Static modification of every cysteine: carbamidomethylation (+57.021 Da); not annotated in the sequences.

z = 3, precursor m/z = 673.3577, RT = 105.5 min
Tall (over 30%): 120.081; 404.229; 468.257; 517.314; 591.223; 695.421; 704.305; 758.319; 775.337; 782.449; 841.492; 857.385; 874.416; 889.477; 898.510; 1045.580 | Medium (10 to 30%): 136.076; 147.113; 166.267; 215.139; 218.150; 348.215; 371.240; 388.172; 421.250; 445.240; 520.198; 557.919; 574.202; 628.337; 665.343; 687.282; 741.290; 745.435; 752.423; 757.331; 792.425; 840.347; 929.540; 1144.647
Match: M[Oxidation]NNTNLAVVFGPNLLWAK
Conf.: secure
Precursor error: +2.8 ppm; Organism: Rattus norvegicus; Precursor neutral mass: 2017.051 Da; Order not shown by the fragments: M1-N5, P12-L14
Annotation:
ion	m/z
y1	147.113
y2	218.150
y3	404.229
y4	517.314
y7	841.492
y7++	421.250
y8	898.510
y9	1045.580
y10	1144.647
b5	591.223
b6	704.305
b7	775.337
b8	874.416
b5-NH3	574.202
b6-NH3	687.282
b7-H2O	757.331
b7-NH3	758.319
b8-NH3	857.385
imm(F)	120.081

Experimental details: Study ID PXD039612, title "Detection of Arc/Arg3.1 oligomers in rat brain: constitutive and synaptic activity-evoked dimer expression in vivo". Sample: Rattus norvegicus. Digested with trypsin. Instrument: Orbitrap Exploris 480 (fragmentation by HCD).